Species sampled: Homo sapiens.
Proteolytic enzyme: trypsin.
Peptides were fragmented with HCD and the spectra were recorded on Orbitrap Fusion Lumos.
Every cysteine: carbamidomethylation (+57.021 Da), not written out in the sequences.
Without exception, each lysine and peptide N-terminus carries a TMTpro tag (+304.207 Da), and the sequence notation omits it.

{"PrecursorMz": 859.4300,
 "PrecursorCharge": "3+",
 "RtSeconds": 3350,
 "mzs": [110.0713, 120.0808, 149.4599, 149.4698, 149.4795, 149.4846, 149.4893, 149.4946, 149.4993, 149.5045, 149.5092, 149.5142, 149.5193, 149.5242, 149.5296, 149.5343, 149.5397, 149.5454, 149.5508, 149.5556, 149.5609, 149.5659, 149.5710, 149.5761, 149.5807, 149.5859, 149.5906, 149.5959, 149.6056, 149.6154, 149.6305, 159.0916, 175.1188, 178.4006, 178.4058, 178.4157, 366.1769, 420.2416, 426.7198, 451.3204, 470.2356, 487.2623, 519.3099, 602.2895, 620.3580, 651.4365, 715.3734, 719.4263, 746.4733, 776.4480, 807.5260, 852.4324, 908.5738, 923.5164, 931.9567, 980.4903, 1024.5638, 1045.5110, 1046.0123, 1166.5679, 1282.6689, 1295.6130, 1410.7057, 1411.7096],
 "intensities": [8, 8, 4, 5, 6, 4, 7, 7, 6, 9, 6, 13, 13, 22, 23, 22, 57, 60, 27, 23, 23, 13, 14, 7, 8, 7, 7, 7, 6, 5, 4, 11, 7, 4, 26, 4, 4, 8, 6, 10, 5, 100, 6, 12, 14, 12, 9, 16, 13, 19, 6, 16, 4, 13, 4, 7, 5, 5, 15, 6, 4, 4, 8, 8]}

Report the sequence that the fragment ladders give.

A neutral mass of 2575.268 Da follows from the precursor at m/z 859.4300 with charge 3+.

The y series is read from the C-terminus and starts from water plus a proton (19.018):
y1 175.1188: +156.1010 = R
y(n) 487.2623: +312.1435 = residues not identified by this step
y(n) 602.2895: +115.0272 = D
y(n) 715.3734: +113.0839 = L/I
y(n) 852.4324: +137.0590 = H
y(n) 980.4903: +128.0579 = Q
y(n) 1166.5679: +186.0776 = W
y(n) 1295.6130: +129.0451 = E
What is left from the last y ion to MH+: 1280.66 = residues not identified by this step

Reading from the N-terminal end, the b series starts at a proton (1.007):
b1 420.2416: +419.2343 = D with the terminal +304.21
b2 519.3099: +99.0683 = V
b3 620.3580: +101.0481 = T
b4 719.4263: +99.0683 = V
b5 776.4480: +57.0217 = G
b6 923.5164: +147.0684 = F
b7 1024.5638: +101.0474 = T
b(n) 1410.7057: +386.1419 = residues not identified by this step

Joining the ladders at b 1024.5638 and y 1295.6130: 257.11 = possibly A + W, or E + Q

Sequence with mass gaps: DVTVGFT<257.11>EWQHLD<312.1435>R. Each L may be isoleucine.

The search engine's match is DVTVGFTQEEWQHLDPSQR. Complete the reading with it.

The gap of 257.11 is QE, calculated 257.101.
The gap of 312.1435 is PSQ, calculated 312.143.
Calculated mass 2575.263 Da; observed 2575.268 Da.

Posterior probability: 0.99
Peak annotations:
487.26 → y(4)
776.45 → b(5)
852.43 → y(7)
719.43 → b(4)
620.36 → b(3)
923.52 → b(6)
602.29 → y(5)
159.09 → imm W
715.37 → y(6)
1411.71 → b(10) 13C
120.08 → imm F
420.24 → b(1)
110.07 → imm H
1410.71 → b(10)
980.49 → y(8)
175.12 → y(1)
1166.57 → y(9)
426.72 → y(7)²⁺
519.31 → b(2)
1024.56 → b(7)
470.24 → y(4)-NH3
1045.51 → b(15)²⁺
366.18 → HLD internal
1295.61 → y(10)